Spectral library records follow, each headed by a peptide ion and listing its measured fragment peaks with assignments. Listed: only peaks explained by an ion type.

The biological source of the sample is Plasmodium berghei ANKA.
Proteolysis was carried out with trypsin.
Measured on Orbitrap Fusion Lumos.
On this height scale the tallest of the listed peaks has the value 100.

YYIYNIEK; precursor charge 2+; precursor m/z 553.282
(136.076 100) <immonium Y>|(779.433 49) <y6+>|(299.140 48) <a2+>|(666.347 27) <y5+>|(391.199 20) <int. IYN>|(327.137 14) <b2+>|(942.490 11) <y7+>|(129.102 11) <y1-H2O+>|
(278.113 10) <int. YN>|(503.283 10) <y4+>|(389.242 7) <y3+>|(228.136 6) <int. NI>
Reliability: 99%

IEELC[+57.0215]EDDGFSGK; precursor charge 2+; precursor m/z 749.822
(243.135 100) <b2+>|(1014.387 90) <y9+>|(215.140 78) <a2+>|(372.177 52) <b3+>|(1127.472 52) <y10+>|(854.355 38) <y8+>|(495.258 38) <y5+>|(1256.510 36) <y11+>|
(291.167 34) <y3+>|(725.314 23) <y7+>|(610.284 20) <y6+>|(1238.506 20) <y11-H2O+>|(204.135 20) <y2+>|(836.345 13) <y8-H2O+>|(259.093 12) <int. EE>|(133.043 11) <immonium C(cam)>|
(997.360 11) <y9-NH3+>|(438.236 9) <y4+>
Reliability: 99%

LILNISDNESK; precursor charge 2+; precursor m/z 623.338
(199.181 100) <a2+>|(1019.504 88) <y9+>|(227.176 66) <b2+>|(679.290 57) <y6+>|(792.375 39) <y7+>|(906.418 39) <y8+>|(228.135 14) <int. LN>|(477.233 12) <y4+>|
(592.258 9) <y5+>|(454.303 8) <b4+>|(340.260 8) <b3+>|(889.395 7) <y8-NH3+>|(345.177 6) <y3-H2O+>|(341.220 6) <int. ILN>
Reliability: 99%

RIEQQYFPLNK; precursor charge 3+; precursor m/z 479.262
(136.076 100) <immonium Y>|(471.295 45) <y4+>|(655.355 35) <b5+>|(527.296 19) <b4+>|(261.157 19) <y2+>|(399.236 18) <b3+>|(618.363 16) <y5+>|(183.150 12) <int. PL-CO>|
(129.103 12) <y1-H2O+>|(819.421 10) <b6+ isotope>|(270.193 10) <b2+>|(818.418 9) <b6+>|(790.425 9) <a6+>|(374.241 8) <y3+>|(325.189 7) <int. PLN>|(147.113 7) <y1+>|
(211.145 7) <int. PL>|(236.152 6) <y4++>|(627.360 6) <a5+>|(264.151 6) <b4++>|(801.395 5) <b6-NH3+>
Reliability: 99%

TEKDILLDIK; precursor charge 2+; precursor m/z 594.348
(260.198 100) <y2+>|(129.102 91) <y1-H2O+>|(829.506 55) <y7+>|(147.113 52) <y1+>|(957.600 50) <y8+>|(203.103 44) <a2+>|(928.503 30) <b8+>|(479.305 23) <y8++>|
(375.224 22) <y3+>|(714.479 22) <y6+>|(231.098 20) <b2+>|(130.086 19) <y1-NH3+>|(342.203 19) <int. DIL>|(587.307 18) <b5+>|(811.493 15) <y7-H2O+>|(601.394 15) <y5+>|
(474.222 12) <b4+>|(229.119 11) <int. DI>|(534.820 11) <y9-H2O++>|(470.298 11) <y4-H2O+>|(543.827 10) <y9++>
Reliability: 99%